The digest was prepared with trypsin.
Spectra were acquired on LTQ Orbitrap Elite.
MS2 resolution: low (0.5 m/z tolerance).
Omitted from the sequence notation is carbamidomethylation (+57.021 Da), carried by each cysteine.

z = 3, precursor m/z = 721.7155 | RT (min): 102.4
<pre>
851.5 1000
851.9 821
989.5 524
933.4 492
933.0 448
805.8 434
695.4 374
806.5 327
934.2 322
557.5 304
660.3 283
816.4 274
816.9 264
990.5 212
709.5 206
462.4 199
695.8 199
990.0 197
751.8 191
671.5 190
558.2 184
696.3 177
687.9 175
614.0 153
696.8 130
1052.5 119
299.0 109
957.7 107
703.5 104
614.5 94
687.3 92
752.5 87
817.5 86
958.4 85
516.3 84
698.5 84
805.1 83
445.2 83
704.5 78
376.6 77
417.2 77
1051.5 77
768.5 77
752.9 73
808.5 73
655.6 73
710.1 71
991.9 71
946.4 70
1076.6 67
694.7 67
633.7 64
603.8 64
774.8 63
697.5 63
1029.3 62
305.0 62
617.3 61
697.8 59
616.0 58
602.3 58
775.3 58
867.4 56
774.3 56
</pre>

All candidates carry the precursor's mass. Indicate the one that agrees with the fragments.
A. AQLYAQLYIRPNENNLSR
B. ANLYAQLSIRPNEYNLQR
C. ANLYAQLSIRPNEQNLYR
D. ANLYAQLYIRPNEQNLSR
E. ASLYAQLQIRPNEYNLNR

ANLYAQLYIRPNEQNLSR, candidate D. The counts of b and y ions that match are 3 for A, 11 for B, 10 for C, 14 for D and 3 for E.

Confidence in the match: confident
Fragment assignments:
y14^2+	851.5
y16^2+	989.5
y15^2+	933.4
y11^2+	695.4
y9^2+	557.5
y16^3+	660.3
b12^2+	709.5
y12^2+	751.8
y10^2+	614.0
b3	299.0
y8	957.7
b5-NH3	516.3
b4-NH3	445.2
b10^2+	603.8
y5	617.3